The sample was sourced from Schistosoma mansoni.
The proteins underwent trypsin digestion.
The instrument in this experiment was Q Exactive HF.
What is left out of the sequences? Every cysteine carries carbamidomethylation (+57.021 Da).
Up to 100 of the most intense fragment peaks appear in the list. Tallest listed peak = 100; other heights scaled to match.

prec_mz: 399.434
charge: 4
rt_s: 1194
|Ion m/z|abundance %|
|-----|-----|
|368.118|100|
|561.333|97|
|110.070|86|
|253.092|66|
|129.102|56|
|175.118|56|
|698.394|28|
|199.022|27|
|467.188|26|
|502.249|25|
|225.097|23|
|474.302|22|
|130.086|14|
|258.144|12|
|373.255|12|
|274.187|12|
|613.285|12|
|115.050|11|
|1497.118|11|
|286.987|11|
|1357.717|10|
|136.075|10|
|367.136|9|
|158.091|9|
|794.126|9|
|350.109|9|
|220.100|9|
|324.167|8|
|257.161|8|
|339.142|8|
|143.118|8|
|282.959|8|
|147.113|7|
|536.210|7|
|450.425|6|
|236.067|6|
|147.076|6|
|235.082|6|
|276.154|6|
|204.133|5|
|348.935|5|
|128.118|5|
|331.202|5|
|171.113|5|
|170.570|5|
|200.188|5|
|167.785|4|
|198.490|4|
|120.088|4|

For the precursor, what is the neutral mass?
Mass (neutral) 1593.707 Da, computed as (m/z − 1.00728) × 4.

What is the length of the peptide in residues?
16 residues.

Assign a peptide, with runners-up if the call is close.
DHDVSGGGGDHSTVVR
Confidence in the match: almost certain, 99%

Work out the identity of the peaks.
{"368.118": "b3", "561.333": "y5", "110.070": "imm. H", "253.092": "b2", "175.118": "y1", "698.394": "y6", "467.188": "b4", "225.097": "a2", "474.302": "y4", "373.255": "y3", "274.187": "y2", "115.050": "internal GG", "367.136": "internal GGDH", "158.091": "y1-NH3", "350.109": "b3-H2O", "257.161": "y2-NH3", "536.210": "b5-H2O", "235.082": "b2-H2O"}

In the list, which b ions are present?
b2, b3 and b4.

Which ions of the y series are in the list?
y1, y2, y3, y4, y5 and y6.

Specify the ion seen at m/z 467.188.
Peak at m/z 467.188, assigned b4: the first 4 residues (DHDV), charge 1+.